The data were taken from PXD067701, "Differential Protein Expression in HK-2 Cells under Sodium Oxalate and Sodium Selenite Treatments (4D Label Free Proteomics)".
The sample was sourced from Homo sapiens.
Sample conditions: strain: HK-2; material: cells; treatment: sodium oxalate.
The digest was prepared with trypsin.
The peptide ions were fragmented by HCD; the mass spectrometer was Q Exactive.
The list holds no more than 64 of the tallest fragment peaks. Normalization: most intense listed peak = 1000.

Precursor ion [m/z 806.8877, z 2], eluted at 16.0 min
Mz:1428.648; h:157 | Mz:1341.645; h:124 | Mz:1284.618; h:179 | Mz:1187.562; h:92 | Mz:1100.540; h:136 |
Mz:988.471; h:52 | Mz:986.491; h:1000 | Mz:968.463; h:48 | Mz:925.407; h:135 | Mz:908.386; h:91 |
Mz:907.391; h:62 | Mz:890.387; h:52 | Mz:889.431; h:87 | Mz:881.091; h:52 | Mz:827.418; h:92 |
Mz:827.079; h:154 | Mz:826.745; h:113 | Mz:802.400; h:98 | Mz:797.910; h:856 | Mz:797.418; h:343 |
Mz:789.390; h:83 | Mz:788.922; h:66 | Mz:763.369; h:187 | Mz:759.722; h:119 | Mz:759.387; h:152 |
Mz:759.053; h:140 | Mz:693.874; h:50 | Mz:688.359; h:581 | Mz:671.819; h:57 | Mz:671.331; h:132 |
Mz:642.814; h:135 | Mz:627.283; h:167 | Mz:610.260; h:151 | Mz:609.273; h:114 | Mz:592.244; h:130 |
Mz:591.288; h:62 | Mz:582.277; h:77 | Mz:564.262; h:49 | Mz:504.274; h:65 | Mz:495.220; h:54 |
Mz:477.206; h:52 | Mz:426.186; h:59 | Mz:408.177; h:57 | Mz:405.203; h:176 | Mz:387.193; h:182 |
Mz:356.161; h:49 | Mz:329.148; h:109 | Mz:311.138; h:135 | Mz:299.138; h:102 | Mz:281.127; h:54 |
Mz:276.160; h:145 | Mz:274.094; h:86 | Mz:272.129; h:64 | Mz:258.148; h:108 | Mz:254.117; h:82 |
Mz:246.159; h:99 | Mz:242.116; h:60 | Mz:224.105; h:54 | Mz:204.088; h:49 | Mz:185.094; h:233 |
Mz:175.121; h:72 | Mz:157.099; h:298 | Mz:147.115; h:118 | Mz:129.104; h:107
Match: SPSGPSNPSNPSVEEK 0.99
Modified residues: none
Formula: C66H105N19O28
Monoisotopic mass: 1611.7376 Da
Precursor error: +14.4 ppm
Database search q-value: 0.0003
Protein: BRI3-binding protein (BRI3BP, Q8WY22)
Observed mass: 1611.761 Da
Cleavage: one end was not made by the enzyme
Assigned peaks:
Mz:1428.648; h:157; annotation:y14+ | Mz:1341.645; h:124; annotation:y13+ | Mz:1284.618; h:179; annotation:y12+ | Mz:1187.562; h:92; annotation:y11+ | Mz:1100.540; h:136; annotation:y10+ |
Mz:988.471; h:52; annotation:none | Mz:986.491; h:1000; annotation:y9+ | Mz:968.463; h:48; annotation:y9-H2O+ | Mz:925.407; h:135; annotation:b10+ | Mz:908.386; h:91; annotation:b10-NH3+ |
Mz:907.391; h:62; annotation:b10-H2O+ | Mz:890.387; h:52; annotation:none | Mz:889.431; h:87; annotation:y8+ | Mz:881.091; h:52; annotation:none | Mz:827.418; h:92; annotation:none |
Mz:827.079; h:154; annotation:none | Mz:826.745; h:113; annotation:none | Mz:802.400; h:98; annotation:y7+ | Mz:797.910; h:856; annotation:none | Mz:797.418; h:343; annotation:none |
Mz:789.390; h:83; annotation:none | Mz:788.922; h:66; annotation:none | Mz:763.369; h:187; annotation:y15++ | Mz:759.722; h:119; annotation:none | Mz:759.387; h:152; annotation:none |
Mz:759.053; h:140; annotation:none | Mz:693.874; h:50; annotation:none | Mz:688.359; h:581; annotation:y6+ | Mz:671.819; h:57; annotation:none | Mz:671.331; h:132; annotation:y13++ |
Mz:642.814; h:135; annotation:y12++ | Mz:627.283; h:167; annotation:b7+ | Mz:610.260; h:151; annotation:b7-NH3+ | Mz:609.273; h:114; annotation:b7-H2O+ | Mz:592.244; h:130; annotation:none |
Mz:591.288; h:62; annotation:none | Mz:582.277; h:77; annotation:none | Mz:564.262; h:49; annotation:none | Mz:504.274; h:65; annotation:y4+ | Mz:495.220; h:54; annotation:b6-H2O+ |
Mz:477.206; h:52; annotation:none | Mz:426.186; h:59; annotation:none | Mz:408.177; h:57; annotation:none | Mz:405.203; h:176; annotation:y3+ | Mz:387.193; h:182; annotation:y3-H2O+ |
Mz:356.161; h:49; annotation:int. GPSN | Mz:329.148; h:109; annotation:b4+ | Mz:311.138; h:135; annotation:b4-H2O+ | Mz:299.138; h:102; annotation:int. PSN | Mz:281.127; h:54; annotation:int. PSN-H2O |
Mz:276.160; h:145; annotation:y2+ | Mz:274.094; h:86; annotation:none | Mz:272.129; h:64; annotation:b3+ | Mz:258.148; h:108; annotation:y2-H2O+ | Mz:254.117; h:82; annotation:b3-H2O+ |
Mz:246.159; h:99; annotation:none | Mz:242.116; h:60; annotation:int. PSG | Mz:224.105; h:54; annotation:int. PSG-H2O | Mz:204.088; h:49; annotation:none | Mz:185.094; h:233; annotation:b2+ |
Mz:175.121; h:72; annotation:none | Mz:157.099; h:298; annotation:a2+ | Mz:147.115; h:118; annotation:y1+ | Mz:129.104; h:107; annotation:y1-H2O+